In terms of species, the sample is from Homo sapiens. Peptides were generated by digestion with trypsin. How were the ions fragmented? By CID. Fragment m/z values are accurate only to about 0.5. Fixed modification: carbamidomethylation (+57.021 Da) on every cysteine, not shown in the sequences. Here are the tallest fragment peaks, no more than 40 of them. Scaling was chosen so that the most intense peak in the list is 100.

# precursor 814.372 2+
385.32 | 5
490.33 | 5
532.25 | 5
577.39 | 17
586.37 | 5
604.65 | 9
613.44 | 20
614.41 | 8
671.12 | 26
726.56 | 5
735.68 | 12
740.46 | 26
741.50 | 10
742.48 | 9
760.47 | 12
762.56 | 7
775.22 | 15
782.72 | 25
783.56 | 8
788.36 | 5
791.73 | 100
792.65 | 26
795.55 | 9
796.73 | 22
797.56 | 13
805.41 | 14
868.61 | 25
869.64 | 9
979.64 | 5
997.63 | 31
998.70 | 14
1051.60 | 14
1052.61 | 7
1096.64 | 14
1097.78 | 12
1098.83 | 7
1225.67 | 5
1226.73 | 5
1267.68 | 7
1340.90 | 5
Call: GTEDEVEKYSES(fo)VK
Match confidence: 0.80
Competing matches: GTEDEVEKYS(fo)ESVK - 0.05
Protein: Tropomyosin beta chain (TPM2, P07951)
Peak identities (best match):
| m/z | ion |
|---|---|
| 385.32 | b4-H2O+ |
| 490.33 | y4+ |
| 532.25 | b5+ |
| 577.39 | y5+ |
| 604.65 | y10-H2O++ |
| 613.44 | b6-H2O+ or y10++ |
| 671.12 | y11++ |
| 726.56 | y12-H2O++ |
| 735.68 | y12++ |
| 740.46 | y6+ |
| 741.50 | y6+ isotope |
| 760.47 | b7+ |
| 805.41 | prec-H2O++ |
| 868.61 | y7+ |
| 869.64 | y7+ isotope |
| 979.64 | y8-H2O+ |
| 997.63 | y8+ |
| 998.70 | y8+ isotope |
| 1051.60 | b9+ |
| 1052.61 | b9+ isotope |
| 1096.64 | y9+ |
| 1097.78 | y9+ isotope |
| 1225.67 | y10+ |
| 1226.73 | y10+ isotope |
| 1267.68 | b11+ |
| 1340.90 | y11+ |